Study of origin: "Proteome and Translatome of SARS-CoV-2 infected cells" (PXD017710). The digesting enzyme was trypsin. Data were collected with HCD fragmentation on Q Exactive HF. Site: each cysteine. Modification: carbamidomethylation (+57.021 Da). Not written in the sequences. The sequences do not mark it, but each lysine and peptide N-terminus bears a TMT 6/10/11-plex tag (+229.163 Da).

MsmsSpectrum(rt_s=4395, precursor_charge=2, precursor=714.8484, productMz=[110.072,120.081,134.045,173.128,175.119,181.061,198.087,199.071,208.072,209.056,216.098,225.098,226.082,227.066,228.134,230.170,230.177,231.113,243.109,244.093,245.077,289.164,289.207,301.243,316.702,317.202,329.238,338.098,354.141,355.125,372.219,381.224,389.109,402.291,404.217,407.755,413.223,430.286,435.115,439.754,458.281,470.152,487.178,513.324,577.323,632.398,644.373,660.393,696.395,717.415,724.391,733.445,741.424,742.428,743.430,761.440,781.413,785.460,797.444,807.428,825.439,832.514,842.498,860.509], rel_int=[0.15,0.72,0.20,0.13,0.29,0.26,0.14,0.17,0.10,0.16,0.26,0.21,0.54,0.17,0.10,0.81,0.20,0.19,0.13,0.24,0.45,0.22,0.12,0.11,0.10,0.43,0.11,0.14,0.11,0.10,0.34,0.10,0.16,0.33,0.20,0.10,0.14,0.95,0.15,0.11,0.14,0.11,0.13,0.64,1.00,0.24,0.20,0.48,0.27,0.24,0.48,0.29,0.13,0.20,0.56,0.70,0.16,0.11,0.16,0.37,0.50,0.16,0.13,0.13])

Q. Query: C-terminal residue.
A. D = aspartate.

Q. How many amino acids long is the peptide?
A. It contains 10 residues.

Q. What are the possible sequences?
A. SIM(+15.99)FTVQNED [confident]

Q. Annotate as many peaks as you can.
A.
immonium F 120.081
y1 134.045
intact tag 230.170
y2-H2O 245.077
a1 289.207
b1 317.202
a2 402.291
b2 430.286
y4-H2O 487.178
b3-CH4SO 513.324
b3 577.323
b4-CH4SO 660.393
a4 696.395
b4 724.391
b5-CH4SO 761.440
a5 797.444
b5-H2O 807.428
b5 825.439
b6-CH4SO 860.509

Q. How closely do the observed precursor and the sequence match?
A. The expected m/z is 714.8475, making the error +1.2 ppm.

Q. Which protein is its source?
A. Interleukin-18 (IL18, Q14116), residues 184 to 193.